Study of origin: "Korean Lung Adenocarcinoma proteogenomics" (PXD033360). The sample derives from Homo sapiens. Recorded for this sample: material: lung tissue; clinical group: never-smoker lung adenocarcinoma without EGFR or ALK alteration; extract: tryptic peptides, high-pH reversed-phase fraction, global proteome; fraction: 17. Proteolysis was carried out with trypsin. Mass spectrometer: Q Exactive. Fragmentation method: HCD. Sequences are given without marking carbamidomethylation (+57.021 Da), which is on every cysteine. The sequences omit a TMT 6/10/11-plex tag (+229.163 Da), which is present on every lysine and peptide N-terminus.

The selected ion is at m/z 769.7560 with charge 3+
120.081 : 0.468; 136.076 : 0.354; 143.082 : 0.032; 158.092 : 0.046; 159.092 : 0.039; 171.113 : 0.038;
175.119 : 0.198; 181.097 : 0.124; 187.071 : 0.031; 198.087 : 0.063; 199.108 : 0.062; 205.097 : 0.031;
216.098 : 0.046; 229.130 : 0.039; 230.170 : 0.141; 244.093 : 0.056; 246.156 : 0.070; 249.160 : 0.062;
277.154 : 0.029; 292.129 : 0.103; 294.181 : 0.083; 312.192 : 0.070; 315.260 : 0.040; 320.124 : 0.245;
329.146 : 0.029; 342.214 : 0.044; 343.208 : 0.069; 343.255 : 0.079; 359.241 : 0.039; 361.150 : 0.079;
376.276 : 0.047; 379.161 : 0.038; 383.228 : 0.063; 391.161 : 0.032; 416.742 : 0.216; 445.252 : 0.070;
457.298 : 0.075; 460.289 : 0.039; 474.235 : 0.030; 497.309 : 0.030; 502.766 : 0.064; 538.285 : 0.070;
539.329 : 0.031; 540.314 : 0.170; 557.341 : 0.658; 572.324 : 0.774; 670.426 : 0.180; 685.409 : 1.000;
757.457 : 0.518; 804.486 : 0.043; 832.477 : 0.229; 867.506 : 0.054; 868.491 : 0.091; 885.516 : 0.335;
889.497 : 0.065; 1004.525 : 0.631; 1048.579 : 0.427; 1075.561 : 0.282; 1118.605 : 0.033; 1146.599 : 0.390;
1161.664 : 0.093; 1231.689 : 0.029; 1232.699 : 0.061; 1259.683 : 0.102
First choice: LNDLFGDAALYQSLPTLAR (99%)
Modified residues: only the fixed ones
Precursor error: -0.5 ppm
Cleavages seen: 18 of 18
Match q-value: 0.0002
Protein match: Huntingtin (HTT, P42858)
Organism: Homo sapiens
Measured neutral mass: 2306.246 Da
Order not shown by the fragments: none
Annotated peaks:
685.409,b4
572.324,b3
557.341,y5
1004.525,b7
757.457,y7
120.081,immonium F
1048.579,y9
1146.599,b9
136.076,immonium Y
885.516,y8
1075.561,b8
320.124,FGD internal
832.477,b5
175.119,y1
670.426,y6
540.314,y5-17
230.170,intact tag
181.097,PT-18 internal
292.129,YQ internal
1259.683,b10
1161.664,y10
868.491,y8-17
294.181,LPT-18 internal
361.150,YQS-18 internal
343.255,b1
457.298,b2
312.192,LPT internal
246.156,y2
889.497,b6
383.228,PTLA internal
198.087,QS-18 internal
249.160,LY-28 internal
199.108,PT internal
1232.699,y11
244.093,GDA internal
867.506,y8-18
158.092,y1-17
216.098,QS internal
342.214,y3-17
804.486,a5
315.260,a1
229.130,y2-17
359.241,y3
460.289,y4
171.113,PT-28 internal
379.161,YQS internal
1118.605,a9
143.082,AA internal
391.161,FGDA internal
187.071,DA internal
205.097,FG internal
539.329,y5-18
277.154,LY internal
1231.689,a10